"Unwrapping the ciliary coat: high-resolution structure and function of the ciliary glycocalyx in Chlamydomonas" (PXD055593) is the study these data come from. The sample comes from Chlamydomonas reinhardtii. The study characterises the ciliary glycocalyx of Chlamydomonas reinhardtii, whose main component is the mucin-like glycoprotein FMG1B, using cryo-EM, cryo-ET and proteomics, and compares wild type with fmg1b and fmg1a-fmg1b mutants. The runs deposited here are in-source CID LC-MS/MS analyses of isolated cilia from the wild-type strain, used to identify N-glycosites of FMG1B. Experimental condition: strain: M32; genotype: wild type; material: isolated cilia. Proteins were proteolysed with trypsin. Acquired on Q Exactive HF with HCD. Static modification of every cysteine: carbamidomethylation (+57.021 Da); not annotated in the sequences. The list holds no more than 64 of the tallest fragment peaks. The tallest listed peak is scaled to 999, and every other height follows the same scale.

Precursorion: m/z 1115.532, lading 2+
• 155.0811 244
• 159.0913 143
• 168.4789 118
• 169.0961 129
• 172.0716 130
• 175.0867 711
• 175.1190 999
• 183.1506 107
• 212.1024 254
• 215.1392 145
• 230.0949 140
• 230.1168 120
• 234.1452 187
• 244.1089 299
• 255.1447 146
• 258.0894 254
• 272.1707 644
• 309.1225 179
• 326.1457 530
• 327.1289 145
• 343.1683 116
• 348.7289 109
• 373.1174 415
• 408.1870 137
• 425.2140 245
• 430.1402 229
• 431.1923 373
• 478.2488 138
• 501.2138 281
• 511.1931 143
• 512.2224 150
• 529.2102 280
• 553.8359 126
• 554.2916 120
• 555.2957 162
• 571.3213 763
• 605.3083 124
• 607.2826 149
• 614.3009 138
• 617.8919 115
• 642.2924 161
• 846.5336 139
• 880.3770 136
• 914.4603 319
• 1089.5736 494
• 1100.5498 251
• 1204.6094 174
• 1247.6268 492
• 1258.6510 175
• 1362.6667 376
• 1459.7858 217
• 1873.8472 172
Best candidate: WGLPGGNADSADAGLLQETAMR [90%]
Modified residues: none; Formula: C94H148N28O33S; Intensity explained: 29%; Cleavages seen: 8 of 21
Annotated peaks:
• 155.0811 244 unknown
• 159.0913 143 imm. W
• 168.4789 118 unknown
• 169.0961 129 unknown
• 172.0716 130 unknown
• 175.0867 711 unknown
• 175.1190 999 y1
• 183.1506 107 unknown
• 212.1024 254 PGG internal
• 215.1392 145 unknown
• 230.0949 140 unknown
• 230.1168 120 unknown
• 234.1452 187 unknown
• 244.1089 299 b2
• 255.1447 146 unknown
• 258.0894 254 unknown
• 272.1707 644 unknown
• 309.1225 179 unknown
• 326.1457 530 PGGN internal
• 327.1289 145 unknown
• 343.1683 116 unknown
• 348.7289 109 unknown
• 373.1174 415 unknown
• 408.1870 137 unknown
• 425.2140 245 unknown
• 430.1402 229 unknown
• 431.1923 373 unknown
• 478.2488 138 y4
• 501.2138 281 unknown
• 511.1931 143 unknown
• 512.2224 150 unknown
• 529.2102 280 unknown
• 553.8359 126 unknown
• 554.2916 120 unknown
• 555.2957 162 unknown
• 571.3213 763 unknown
• 605.3083 124 unknown
• 607.2826 149 y5
• 614.3009 138 unknown
• 617.8919 115 unknown
• 642.2924 161 unknown
• 846.5336 139 unknown
• 880.3770 136 unknown
• 914.4603 319 unknown
• 1089.5736 494 y10
• 1100.5498 251 unknown
• 1204.6094 174 y11
• 1247.6268 492 unknown
• 1258.6510 175 unknown
• 1362.6667 376 y13
• 1459.7858 217 unknown
• 1873.8472 172 y19